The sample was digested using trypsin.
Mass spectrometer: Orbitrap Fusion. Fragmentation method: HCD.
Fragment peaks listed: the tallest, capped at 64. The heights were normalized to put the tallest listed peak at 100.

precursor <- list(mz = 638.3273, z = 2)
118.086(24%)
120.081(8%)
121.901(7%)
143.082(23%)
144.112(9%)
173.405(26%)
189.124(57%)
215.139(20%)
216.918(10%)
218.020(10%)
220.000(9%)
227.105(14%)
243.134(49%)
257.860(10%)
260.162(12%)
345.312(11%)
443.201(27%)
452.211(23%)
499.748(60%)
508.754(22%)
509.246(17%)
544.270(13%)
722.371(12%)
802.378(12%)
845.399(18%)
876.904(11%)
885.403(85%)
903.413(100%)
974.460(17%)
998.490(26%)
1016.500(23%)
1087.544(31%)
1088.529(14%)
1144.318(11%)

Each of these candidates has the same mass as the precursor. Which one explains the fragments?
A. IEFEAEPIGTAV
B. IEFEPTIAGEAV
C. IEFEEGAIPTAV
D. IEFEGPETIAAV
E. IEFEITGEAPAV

D, IEFEGPETIAAV.

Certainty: 0.99
Interpreted peaks:
118.086 y1
120.081 immonium F
143.082 internal-AA
189.124 y2
215.139 a2
227.105 internal-PE
243.134 b2
260.162 y3
802.378 b7
885.403 b8-18
903.413 b8
998.490 b9-18
1016.500 b9
1087.544 b10